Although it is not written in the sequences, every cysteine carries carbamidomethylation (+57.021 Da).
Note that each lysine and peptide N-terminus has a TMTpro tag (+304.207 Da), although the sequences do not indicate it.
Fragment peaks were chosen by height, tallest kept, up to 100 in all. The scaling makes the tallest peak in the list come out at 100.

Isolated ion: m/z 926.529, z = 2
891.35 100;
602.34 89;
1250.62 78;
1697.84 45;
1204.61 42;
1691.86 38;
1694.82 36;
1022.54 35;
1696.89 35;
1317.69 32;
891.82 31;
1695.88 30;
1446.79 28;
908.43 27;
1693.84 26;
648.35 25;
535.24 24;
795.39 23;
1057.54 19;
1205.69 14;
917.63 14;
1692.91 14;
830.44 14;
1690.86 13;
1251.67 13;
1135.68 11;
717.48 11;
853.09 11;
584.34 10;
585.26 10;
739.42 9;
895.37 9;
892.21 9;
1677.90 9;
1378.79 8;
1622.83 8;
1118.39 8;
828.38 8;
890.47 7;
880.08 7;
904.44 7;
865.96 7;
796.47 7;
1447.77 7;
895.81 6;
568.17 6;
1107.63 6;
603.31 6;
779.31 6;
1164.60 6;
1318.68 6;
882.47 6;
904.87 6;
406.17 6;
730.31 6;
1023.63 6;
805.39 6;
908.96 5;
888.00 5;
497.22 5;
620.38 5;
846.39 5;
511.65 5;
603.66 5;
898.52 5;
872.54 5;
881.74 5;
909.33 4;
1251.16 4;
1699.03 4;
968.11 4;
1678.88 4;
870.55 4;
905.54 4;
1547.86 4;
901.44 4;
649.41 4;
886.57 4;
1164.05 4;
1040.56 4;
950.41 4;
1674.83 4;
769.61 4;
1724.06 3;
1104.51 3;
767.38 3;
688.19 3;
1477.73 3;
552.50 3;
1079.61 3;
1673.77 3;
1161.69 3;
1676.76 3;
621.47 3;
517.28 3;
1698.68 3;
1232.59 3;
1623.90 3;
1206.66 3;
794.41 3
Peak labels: 406.17 = b1; 517.28 = b2-H2O; 535.24 = b2; 584.34 = y5-H2O; 602.34 = y5; 603.31 = y5 iso1; 620.38 = a3; 648.35 = b3; 649.41 = b3 iso1; 717.48 = y6; 767.38 = a4; 795.39 = b4; 796.47 = b4 iso1; 830.44 = y7; 895.37 = a5; 917.63 = p-H2O(2+); 1022.54 = b6; 1023.63 = b6 iso1; 1040.56 = y9-NH3; 1057.54 = y9; 1107.63 = a7; 1135.68 = b7; 1204.61 = y10; 1205.69 = y10 iso1; 1232.59 = b8-H2O; 1250.62 = b8; 1317.69 = y11; 1318.68 = y11 iso1; 1378.79 = b9; 1446.79 = y12; 1447.77 = y12 iso1; 1477.73 = b10; 1677.90 = b12; 1678.88 = b12 iso1
Candidates:
1. TEIFQVLDQVVTR, 99%
Theoretical neutral mass: 1851.0427 Da | Share of listed intensity explained: 45% | Cleavages seen: 10 of 12 | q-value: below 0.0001

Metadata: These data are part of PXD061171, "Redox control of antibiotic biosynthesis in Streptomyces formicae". Species sampled: Streptomyces formicae. Sample details: material: whole-cell biomass; medium: SFM agar; time: 5 days growth. Digest: trypsin. Fragmentation by CID; spectra measured on Orbitrap Eclipse. Expect fragment mass errors of up to 0.5 m/z.